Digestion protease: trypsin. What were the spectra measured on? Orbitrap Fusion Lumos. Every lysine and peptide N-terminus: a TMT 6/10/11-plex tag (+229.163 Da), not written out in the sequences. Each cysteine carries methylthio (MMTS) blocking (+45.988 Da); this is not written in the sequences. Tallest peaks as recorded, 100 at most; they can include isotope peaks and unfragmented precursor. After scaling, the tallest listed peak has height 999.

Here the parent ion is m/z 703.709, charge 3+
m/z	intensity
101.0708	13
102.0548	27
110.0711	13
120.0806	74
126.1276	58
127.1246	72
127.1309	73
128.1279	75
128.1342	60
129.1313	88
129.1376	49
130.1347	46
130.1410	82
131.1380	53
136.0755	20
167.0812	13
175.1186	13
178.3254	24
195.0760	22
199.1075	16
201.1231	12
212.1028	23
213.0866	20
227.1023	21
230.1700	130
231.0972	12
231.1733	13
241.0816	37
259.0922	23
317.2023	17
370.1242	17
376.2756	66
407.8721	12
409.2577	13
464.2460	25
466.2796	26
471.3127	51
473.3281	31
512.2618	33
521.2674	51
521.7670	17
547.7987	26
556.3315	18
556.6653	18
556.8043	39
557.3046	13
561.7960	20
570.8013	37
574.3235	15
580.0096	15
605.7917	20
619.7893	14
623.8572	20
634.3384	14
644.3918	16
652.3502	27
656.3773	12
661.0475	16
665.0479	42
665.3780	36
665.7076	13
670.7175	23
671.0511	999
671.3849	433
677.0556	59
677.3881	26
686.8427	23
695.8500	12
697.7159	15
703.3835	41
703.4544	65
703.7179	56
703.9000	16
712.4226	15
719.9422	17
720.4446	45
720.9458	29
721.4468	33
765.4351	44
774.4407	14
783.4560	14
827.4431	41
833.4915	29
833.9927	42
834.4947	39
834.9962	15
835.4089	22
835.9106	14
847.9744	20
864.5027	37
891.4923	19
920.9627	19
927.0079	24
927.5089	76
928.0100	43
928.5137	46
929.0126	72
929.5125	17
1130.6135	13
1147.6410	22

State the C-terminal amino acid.
Lysine, K.

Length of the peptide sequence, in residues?
The peptide is 14 residues long.

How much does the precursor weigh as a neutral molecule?
Evaluating 3 × (m/z − 1.00728) gives 2108.105 Da.

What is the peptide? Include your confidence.
1. SFTSLVFS[Phospho]NGVERK (99%)

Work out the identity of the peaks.
376.2756 = y1+ | 409.2577 = y5++ | 466.2796 = y6++ | 317.2023 = b1+ | 652.3502 = b4+ | 765.4351 = b5+ | 864.5027 = b6+ | 644.3918 = y3-NH3+ | 1147.6410 = y8-H3PO4+ | 574.3235 = y8-H3PO4++ | 623.8572 = y9-H3PO4++ | 774.4407 = y12-H3PO4++ | 847.9744 = y13-H3PO4++ | 634.3384 = b4-H2O+ | 671.0511 = parent-H3PO4+++ | 201.1231 = internal SL | 102.0548 = imm(E) | 120.0806 = imm(F) | 230.1700 = tag ion | 126.1276 = reporter | 127.1246 = reporter | 127.1309 = reporter | 128.1279 = reporter | 128.1342 = reporter | 129.1313 = reporter | 129.1376 = reporter | 130.1347 = reporter | 130.1410 = reporter | 131.1380 = reporter | 231.1733 = tag ion iso1 | 671.3849 = parent-H3PO4+++ iso1

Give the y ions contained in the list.
y1, y5 and y6.

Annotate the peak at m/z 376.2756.
m/z 376.2756 is due to y1+, that is, the last residue (K), charge 1+.

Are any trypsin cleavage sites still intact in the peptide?
1 altogether: after R13.